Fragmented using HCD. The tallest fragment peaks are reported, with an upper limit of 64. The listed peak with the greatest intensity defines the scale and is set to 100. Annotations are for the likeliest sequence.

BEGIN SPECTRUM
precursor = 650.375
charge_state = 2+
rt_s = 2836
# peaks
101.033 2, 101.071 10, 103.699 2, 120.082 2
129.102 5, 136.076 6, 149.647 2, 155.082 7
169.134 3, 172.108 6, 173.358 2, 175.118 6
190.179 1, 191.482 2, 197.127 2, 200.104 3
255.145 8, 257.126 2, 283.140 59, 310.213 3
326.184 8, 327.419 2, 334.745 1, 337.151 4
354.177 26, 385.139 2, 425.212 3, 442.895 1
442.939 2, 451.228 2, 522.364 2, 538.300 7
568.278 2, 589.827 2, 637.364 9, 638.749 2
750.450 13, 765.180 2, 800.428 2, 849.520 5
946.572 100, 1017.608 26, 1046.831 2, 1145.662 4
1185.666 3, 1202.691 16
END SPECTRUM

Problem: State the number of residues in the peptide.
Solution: The peptide has 12 residues.

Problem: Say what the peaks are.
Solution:
- Imm-Q, 101.07
- Imm-Y, 136.08
- b2, 155.08
- int(QA-CO), 172.11
- int(QA), 200.10
- a3, 255.15
- int(GQA), 257.13
- b3, 283.14
- int(PVL), 310.21
- a4, 326.18
- b4-NH3, 337.15
- b4, 354.18
- y3, 425.21
- b5, 451.23
- y4, 538.30
- y5, 637.36
- y6, 750.45
- y7, 849.52
- y8, 946.57
- y9, 1017.61
- y10, 1145.66
- y11-NH3, 1185.67
- y11, 1202.69

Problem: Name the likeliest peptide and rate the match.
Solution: PGQAPVLVIYKD, probability 90%